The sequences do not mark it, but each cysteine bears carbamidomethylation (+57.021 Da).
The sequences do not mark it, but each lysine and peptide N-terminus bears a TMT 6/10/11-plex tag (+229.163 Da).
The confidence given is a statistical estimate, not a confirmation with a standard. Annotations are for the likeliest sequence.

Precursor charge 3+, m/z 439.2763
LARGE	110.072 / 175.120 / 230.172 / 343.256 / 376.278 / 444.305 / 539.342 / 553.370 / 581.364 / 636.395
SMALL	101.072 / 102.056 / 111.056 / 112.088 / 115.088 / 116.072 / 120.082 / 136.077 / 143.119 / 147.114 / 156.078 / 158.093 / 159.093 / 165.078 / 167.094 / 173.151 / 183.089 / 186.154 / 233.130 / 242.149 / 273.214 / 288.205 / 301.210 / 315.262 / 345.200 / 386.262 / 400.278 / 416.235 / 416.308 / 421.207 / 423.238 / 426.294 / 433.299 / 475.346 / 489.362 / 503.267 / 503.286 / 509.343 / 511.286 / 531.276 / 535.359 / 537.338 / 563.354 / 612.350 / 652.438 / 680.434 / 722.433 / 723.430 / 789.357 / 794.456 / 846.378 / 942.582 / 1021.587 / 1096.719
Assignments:
376.278 → y(1) +K
539.342 → y(2) +Y
636.395 → y(3) +P
343.256 → b(1) +I
444.305 → b(2) +T
581.364 → b(3) +H
680.434 → b(4) +V
426.294 → b(2)-H2O
563.354 → b(3)-H2O
315.262 → a(1)
416.308 → a(2)
553.370 → a(3)
652.438 → a(4)
110.072 → H immonium
136.077 → Y immonium
230.172 → tag ion
Shortlist:
* ITHVPYK [50%]
* LTHVPYK [50%]
Precursor neutral mass: 1314.807 Da

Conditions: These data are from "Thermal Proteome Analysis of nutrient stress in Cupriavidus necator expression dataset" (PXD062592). The material is from Cupriavidus necator H16. The protease here was trypsin. The peptides were measured on Q Exactive. Fragment peaks have been charge-reduced to 1+ wherever their charge could be determined.